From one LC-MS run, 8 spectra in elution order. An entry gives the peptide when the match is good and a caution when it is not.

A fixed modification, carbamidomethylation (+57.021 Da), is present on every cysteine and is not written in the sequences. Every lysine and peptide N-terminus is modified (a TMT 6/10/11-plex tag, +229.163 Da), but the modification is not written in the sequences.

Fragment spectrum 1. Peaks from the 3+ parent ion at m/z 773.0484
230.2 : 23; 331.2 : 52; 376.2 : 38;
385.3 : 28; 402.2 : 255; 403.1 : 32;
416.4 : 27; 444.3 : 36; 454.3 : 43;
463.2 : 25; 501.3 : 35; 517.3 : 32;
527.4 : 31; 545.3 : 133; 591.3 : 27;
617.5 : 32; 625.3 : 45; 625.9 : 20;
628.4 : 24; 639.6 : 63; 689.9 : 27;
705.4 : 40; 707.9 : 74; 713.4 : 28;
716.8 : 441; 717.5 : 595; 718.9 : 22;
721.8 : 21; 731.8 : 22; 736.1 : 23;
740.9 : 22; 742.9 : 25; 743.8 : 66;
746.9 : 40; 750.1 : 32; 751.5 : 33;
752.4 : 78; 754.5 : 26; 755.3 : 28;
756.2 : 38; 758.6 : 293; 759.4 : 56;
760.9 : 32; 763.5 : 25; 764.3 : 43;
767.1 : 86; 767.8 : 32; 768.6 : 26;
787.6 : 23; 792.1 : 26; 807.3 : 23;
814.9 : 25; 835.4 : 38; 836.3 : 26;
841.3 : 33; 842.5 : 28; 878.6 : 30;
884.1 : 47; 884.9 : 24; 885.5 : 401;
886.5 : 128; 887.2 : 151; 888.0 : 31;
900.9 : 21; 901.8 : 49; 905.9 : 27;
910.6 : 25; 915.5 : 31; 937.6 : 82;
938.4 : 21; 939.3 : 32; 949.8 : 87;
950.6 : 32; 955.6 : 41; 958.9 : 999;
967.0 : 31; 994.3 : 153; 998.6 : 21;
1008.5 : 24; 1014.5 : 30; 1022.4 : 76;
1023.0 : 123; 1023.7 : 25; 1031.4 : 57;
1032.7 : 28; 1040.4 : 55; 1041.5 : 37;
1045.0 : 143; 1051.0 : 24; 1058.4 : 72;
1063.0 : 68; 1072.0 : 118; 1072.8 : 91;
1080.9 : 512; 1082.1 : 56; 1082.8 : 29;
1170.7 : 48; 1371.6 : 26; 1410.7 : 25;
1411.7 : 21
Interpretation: TLTPAGDLQETFSGMDQVR with a sodium ion in place of a proton (+21.982 Da); the site is not settled (fairly high, 90%)
Protein's organism: Homo sapiens
Peak annotations: 331.2 is b1, 402.2 is y3, 403.1 is y3 isotope, 416.4 is a2, 444.3 is b2, 527.4 is b3-H2O, 545.3 is b3, 705.4 is y6, 713.4 is b5, 716.8 is y12^2, 767.1 is p-H2O^3, 885.5 is b7, 886.5 is b7 isotope, 887.2 is y16^2, 937.6 is y17^2, 939.3 is y8, 949.8 is b16-H2O^2, 958.9 is b16^2, 994.3 is y18^2, 998.6 is b8, 1040.4 is y9, 1041.5 is y9 isotope, 1072.0 is b18^2

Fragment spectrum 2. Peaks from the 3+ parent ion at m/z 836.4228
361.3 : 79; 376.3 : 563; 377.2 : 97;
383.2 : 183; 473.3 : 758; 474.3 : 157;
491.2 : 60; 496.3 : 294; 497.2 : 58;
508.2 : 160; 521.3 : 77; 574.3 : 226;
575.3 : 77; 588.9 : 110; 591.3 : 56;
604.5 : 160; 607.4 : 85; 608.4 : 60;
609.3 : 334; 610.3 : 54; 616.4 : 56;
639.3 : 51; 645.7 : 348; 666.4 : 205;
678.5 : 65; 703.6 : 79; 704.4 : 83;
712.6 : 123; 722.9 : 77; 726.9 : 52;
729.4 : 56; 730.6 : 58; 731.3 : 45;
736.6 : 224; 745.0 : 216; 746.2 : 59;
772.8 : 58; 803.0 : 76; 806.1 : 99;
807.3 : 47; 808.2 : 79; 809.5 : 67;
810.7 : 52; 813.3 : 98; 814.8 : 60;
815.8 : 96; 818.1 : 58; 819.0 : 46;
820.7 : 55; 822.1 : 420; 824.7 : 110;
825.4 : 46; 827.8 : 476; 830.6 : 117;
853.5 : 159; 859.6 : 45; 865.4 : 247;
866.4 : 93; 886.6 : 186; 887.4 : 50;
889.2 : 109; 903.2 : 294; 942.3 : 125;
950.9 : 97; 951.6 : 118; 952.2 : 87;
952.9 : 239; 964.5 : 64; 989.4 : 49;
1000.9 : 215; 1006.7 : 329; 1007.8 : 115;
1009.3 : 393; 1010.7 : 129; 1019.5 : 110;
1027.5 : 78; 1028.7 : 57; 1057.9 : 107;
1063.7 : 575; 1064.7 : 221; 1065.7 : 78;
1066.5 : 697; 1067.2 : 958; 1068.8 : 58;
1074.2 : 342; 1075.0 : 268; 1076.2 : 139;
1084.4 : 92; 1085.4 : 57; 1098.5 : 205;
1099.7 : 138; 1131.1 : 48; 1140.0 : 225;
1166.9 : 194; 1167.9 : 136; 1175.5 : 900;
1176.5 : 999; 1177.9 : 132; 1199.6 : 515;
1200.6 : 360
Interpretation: unknown

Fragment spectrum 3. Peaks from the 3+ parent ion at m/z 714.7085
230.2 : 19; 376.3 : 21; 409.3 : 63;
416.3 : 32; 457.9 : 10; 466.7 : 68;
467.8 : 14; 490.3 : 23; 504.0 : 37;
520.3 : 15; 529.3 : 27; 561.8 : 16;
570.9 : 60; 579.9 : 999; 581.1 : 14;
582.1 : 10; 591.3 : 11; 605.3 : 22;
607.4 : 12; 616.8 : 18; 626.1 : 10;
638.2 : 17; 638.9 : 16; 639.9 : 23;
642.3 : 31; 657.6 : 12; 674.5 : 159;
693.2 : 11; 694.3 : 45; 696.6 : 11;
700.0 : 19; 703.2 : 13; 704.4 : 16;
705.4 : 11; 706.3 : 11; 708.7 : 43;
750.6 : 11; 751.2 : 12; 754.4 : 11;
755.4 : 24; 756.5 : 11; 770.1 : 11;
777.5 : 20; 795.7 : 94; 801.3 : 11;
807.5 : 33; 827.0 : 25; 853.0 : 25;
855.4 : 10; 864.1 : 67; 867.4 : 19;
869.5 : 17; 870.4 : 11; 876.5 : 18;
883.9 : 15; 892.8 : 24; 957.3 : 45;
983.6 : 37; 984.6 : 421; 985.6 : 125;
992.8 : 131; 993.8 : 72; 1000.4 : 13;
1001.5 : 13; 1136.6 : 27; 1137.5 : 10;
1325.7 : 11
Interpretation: WLLLNDPEDTSSGSK with a sodium ion in place of a proton (+21.982 Da) (unlocalised) (fairly high, 90%)
Protein's organism: Homo sapiens
Peak annotations: 376.3 is y1, 416.3 is b1, 466.7 is y7^2, 529.3 is b2, 570.9 is y9-H2O^2, 579.9 is y9^2, 642.3 is b3, 674.5 is b9^2, 708.7 is p-H2O^3, 755.4 is b4, 756.5 is b4 isotope, 795.7 is y6, 807.5 is y13^2, 864.1 is y14^2, 984.6 is b6, 985.6 is b6 isotope

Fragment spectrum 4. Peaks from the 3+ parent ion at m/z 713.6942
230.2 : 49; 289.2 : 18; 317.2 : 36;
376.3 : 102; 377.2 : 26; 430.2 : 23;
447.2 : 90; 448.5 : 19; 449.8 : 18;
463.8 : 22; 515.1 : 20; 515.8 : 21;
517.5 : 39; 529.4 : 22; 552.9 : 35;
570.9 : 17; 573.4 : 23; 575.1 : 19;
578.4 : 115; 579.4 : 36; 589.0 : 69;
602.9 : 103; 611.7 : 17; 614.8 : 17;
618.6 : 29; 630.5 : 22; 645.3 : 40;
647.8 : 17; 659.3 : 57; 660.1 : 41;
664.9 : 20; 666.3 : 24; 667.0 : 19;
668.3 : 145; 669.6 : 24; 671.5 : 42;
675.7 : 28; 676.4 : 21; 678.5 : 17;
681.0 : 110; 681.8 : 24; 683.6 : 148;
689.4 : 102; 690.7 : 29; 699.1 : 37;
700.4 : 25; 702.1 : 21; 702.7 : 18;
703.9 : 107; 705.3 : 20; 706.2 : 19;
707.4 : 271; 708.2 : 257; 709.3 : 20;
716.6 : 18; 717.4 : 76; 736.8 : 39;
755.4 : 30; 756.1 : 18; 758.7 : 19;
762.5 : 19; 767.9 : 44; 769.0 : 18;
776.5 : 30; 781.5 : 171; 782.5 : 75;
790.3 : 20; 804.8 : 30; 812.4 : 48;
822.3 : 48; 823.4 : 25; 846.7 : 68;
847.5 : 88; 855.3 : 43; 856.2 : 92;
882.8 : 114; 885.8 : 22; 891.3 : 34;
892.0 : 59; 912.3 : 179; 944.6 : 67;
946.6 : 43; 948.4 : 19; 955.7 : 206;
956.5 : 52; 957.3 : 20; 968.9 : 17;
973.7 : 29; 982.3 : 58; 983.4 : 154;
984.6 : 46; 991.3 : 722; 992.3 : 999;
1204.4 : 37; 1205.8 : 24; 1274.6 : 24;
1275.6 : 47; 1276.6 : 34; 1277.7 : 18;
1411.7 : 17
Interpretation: SLSLCNMFLDEMAK with a sodium ion in place of a proton (+21.982 Da); the site is not settled (fairly high, 90%)
Protein's organism: Homo sapiens
Peak annotations: 317.2 is b1, 376.3 is y1, 377.2 is y1 isotope, 447.2 is y2, 517.5 is b3, 552.9 is y7^2, 578.4 is y3, 579.4 is y3 isotope, 618.6 is y8^2, 630.5 is b4, 689.4 is y4-H2O, 707.4 is y4, 755.4 is y10^2, 781.5 is b11^2, 882.8 is b13^2, 912.3 is y13^2

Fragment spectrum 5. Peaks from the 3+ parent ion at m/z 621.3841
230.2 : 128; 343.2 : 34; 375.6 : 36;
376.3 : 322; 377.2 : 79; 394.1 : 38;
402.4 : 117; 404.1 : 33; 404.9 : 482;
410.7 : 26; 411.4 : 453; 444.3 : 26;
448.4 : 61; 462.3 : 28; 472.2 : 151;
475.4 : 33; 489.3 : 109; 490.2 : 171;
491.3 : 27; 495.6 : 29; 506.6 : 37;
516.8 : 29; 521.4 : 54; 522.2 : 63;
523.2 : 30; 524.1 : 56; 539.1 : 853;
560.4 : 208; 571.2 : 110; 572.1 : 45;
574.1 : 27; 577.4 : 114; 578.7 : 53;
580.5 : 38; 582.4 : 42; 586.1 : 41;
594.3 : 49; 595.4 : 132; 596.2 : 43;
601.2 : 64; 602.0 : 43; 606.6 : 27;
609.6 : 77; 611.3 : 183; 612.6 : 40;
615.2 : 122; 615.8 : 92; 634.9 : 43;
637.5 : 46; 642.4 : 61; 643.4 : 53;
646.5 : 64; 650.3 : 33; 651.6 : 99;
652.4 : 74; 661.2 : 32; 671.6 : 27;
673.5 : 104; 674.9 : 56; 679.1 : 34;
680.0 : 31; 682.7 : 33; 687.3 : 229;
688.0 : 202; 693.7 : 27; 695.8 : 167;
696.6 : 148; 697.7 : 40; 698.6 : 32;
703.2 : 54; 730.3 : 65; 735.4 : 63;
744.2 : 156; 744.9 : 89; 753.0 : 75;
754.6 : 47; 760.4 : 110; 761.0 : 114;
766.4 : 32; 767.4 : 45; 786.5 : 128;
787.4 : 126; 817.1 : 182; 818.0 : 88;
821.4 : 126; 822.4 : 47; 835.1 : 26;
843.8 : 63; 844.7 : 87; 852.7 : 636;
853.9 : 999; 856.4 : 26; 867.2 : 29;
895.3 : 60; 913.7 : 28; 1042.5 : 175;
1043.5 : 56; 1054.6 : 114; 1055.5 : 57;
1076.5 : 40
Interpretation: LEVAPISDIIAIK plus a sodium ion in place of a proton (+21.982 Da), site not determined (fairly high, 90%)
Protein's organism: Homo sapiens
Peak annotations: 343.2 is b1, 376.3 is y1, 377.2 is y1 isotope, 444.3 is a2, 472.2 is b2, 489.3 is y2, 539.1 is b8^2, 560.4 is y3, 571.2 is b3, 572.1 is b3 isotope, 595.4 is b9^2, 611.3 is y9^2, 642.4 is b4, 673.5 is y4, 695.8 is y11^2, 744.2 is b12^2, 760.4 is y12^2, 786.5 is y5, 852.7 is b6, 1076.5 is b8

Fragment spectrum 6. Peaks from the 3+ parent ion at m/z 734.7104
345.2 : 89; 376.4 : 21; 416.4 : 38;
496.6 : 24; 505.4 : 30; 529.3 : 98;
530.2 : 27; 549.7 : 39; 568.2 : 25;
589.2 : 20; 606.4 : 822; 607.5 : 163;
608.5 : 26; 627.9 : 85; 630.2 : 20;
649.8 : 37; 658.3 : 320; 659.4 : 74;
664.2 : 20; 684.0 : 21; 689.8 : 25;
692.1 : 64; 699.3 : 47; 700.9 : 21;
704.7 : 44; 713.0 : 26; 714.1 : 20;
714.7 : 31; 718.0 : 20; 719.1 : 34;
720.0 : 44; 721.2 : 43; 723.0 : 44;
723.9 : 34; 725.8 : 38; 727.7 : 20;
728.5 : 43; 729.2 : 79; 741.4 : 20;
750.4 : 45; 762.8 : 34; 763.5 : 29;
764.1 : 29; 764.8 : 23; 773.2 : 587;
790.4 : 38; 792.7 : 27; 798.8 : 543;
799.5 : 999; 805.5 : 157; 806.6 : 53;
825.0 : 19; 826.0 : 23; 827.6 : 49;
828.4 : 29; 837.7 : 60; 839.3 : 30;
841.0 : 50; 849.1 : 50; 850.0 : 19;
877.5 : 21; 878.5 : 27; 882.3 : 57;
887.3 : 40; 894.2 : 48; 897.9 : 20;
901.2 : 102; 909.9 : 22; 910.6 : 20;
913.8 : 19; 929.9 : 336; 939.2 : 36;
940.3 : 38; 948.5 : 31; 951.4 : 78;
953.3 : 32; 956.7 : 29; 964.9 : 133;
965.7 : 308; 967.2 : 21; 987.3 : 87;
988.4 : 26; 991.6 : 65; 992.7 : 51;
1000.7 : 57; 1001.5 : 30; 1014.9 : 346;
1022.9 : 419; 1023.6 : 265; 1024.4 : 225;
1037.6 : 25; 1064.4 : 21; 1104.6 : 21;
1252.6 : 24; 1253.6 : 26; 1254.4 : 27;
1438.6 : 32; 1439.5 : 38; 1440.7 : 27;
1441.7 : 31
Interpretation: no confident match

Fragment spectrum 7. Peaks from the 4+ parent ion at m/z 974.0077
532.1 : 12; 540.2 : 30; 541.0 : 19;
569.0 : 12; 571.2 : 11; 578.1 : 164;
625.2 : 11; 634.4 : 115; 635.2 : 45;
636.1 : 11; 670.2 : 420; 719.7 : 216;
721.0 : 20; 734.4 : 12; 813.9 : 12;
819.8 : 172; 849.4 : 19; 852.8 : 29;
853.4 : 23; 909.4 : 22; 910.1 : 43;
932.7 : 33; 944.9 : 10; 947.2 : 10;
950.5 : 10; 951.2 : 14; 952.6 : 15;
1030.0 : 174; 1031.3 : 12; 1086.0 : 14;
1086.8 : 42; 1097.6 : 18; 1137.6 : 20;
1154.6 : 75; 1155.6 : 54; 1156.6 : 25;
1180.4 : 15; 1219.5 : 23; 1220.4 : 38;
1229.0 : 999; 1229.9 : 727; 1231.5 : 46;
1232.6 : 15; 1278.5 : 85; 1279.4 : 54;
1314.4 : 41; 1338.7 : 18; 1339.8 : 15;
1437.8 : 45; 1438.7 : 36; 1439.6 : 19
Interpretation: unknown

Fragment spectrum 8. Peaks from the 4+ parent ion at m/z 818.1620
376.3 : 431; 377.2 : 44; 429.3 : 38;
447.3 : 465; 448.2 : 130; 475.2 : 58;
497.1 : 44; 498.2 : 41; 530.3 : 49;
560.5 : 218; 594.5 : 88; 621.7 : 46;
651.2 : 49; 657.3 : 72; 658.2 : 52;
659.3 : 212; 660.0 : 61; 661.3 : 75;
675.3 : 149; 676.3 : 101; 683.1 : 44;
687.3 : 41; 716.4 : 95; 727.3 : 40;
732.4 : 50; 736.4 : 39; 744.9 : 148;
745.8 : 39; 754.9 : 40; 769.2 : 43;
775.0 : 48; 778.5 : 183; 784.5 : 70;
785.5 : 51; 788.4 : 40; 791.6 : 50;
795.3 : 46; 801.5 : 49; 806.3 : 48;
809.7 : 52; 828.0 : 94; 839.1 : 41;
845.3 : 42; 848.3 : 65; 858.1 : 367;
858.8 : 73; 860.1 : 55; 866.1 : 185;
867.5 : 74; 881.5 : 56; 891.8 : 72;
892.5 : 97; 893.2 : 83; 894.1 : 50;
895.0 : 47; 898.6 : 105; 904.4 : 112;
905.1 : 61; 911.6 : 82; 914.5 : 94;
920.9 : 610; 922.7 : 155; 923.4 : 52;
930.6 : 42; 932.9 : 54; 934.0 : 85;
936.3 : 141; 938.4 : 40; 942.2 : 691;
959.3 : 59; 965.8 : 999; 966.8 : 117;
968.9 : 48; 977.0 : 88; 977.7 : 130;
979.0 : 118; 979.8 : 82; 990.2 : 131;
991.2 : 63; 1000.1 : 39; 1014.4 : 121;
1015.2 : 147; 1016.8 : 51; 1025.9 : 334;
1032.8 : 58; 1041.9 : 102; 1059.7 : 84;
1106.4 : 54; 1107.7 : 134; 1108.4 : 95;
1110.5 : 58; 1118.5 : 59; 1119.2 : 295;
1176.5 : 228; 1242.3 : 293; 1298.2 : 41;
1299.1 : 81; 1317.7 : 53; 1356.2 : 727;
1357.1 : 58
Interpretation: SLQENEEEEIGNLELAWDMLDLAK and a sodium ion in place of a proton (+21.982 Da), position not fixed by the fragments (fairly high, 90%)
Protein's organism: Homo sapiens
Peak annotations: 376.3 is y1, 377.2 is y1 isotope, 429.3 is y2-H2O, 447.3 is y2, 448.2 is y2 isotope, 560.5 is y3, 659.3 is a4 or b9^2, 675.3 is y4, 687.3 is b4, 778.5 is y11^2, 788.4 is y5, 858.1 is b13^2, 911.6 is y14-H2O^2, 920.9 is y14^2, 922.7 is b14^2, 930.6 is b6, 977.0 is y15^2, 979.0 is b15^2, 1014.4 is b16^2, 1041.9 is y16^2, 1107.7 is b17^2, 1176.5 is b18^2, 1317.7 is b9

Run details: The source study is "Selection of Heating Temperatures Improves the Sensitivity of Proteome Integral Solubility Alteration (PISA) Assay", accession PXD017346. The origin of the sample is Homo sapiens. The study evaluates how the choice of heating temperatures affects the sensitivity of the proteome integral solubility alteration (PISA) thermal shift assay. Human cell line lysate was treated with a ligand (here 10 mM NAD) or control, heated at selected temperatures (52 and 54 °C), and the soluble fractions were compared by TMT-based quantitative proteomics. Sample conditions: material: cell line lysate. The proteins had been digested by trypsin. The peptide ions were fragmented by CID; the mass spectrometer was Orbitrap Fusion. Fragment m/z values are accurate only to about 0.5.